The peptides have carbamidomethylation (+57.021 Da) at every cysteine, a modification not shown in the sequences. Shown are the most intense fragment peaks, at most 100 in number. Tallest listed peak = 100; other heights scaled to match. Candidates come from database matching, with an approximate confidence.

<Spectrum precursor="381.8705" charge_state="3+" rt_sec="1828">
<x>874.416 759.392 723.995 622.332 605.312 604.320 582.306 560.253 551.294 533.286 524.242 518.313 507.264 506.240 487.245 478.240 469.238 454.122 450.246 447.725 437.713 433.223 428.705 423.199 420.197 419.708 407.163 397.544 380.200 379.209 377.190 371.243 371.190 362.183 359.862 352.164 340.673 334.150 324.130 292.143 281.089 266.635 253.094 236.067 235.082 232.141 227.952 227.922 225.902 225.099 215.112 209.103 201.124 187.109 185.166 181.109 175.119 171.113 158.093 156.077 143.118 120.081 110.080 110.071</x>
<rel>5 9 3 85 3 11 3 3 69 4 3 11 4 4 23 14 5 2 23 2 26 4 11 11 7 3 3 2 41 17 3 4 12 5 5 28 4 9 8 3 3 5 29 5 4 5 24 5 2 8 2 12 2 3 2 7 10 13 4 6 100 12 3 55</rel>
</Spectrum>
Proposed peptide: GLVDHATAFGR 99%
Modifications: none; Formula: C50H78N16O15; Calculated mass: 1142.5833 Da; Mass error: +5.6 ppm; Explained intensity: 82%; Cleavages seen: 9 of 10
Fragment ions: 110.07 imm. H; 120.08 imm. F; 143.12 a2; 158.09 y1-NH3; 171.11 b2; 175.12 y1; 181.11 int(HA-CO); 209.10 int(HA); 215.11 y2-NH3; 225.10 int(DH-CO); 232.14 y2; 253.09 int(DH); 292.14 y8^3; 324.13 int(DHA); 352.16 int(VDH); 362.18 y3-NH3; 371.19 y7-H2O^2; 379.21 y3; 380.20 y7^2; 423.20 int(VDHA); 428.71 y8-H2O^2; 433.22 y4-NH3; 437.71 y8^2; 447.73 b9-H2O^2; 450.25 y4; 478.24 y9-H2O^2; 487.25 y9^2; 533.29 y5-H2O; 551.29 y5; 604.32 y6-H2O; 622.33 y6; 759.39 y7; 874.42 y8

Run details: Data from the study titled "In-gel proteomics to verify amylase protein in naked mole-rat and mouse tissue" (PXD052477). Species listed for the study: Mus musculus and Heterocephalus glaber. Digestion of the proteins employed trypsin. Mass spectrometer: Orbitrap Exploris 480. Fragmentation method: HCD.